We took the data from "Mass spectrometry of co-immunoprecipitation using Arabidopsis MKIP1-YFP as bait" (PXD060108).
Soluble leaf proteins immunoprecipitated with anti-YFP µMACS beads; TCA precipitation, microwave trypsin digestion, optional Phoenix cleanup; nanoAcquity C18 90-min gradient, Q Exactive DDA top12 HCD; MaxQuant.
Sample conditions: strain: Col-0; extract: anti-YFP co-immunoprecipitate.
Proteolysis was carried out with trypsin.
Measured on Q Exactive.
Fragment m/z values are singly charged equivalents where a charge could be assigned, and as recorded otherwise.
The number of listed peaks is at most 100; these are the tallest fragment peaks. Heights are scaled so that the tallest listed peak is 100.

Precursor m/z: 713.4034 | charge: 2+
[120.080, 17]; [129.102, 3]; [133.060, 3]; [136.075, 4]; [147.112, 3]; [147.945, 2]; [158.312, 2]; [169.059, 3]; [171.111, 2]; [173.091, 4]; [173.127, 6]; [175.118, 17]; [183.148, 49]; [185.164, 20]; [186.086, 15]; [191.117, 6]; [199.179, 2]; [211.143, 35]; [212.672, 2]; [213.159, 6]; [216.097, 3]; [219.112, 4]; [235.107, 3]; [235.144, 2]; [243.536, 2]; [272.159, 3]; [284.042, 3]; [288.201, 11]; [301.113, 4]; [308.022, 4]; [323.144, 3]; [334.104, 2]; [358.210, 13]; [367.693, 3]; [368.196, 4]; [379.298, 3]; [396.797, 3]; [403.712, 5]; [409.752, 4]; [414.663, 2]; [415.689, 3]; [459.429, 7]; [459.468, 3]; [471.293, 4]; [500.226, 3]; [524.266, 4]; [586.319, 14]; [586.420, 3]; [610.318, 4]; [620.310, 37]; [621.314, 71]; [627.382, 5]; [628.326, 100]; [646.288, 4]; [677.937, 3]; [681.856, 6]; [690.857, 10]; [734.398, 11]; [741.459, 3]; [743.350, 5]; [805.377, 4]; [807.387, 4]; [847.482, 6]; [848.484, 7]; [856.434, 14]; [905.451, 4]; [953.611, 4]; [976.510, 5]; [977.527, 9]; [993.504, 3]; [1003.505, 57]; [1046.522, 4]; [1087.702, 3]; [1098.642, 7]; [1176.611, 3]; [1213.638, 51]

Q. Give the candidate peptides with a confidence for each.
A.
* LVPIFLDPGPTEK (secure)

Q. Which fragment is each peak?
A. 628.326 (y6), 1003.505 (y9), 1213.638 (y11), 185.164 (a2), 120.080 (F immonium), 586.319 (int PIFLD), 856.434 (y8), 358.210 (int PIF), 213.159 (b2), 743.350 (y7), 610.318 (y6-H2O), 471.293 (int PIFL), 129.102 (y1-H2O), 147.112 (y1)

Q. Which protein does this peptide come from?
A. Transcription regulator/ zinc ion binding protein (F1P2.160, Q9SN77), residues 329 to 341; it is shared, with other genes numbering 1.

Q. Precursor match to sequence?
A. Referenced to the computed m/z of 713.4030, the error is +0.5 ppm.

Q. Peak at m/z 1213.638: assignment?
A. Peak at m/z 1213.638, assigned y11: the last 11 residues (PIFLDPGPTEK), charge 1+.

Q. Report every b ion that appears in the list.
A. b2.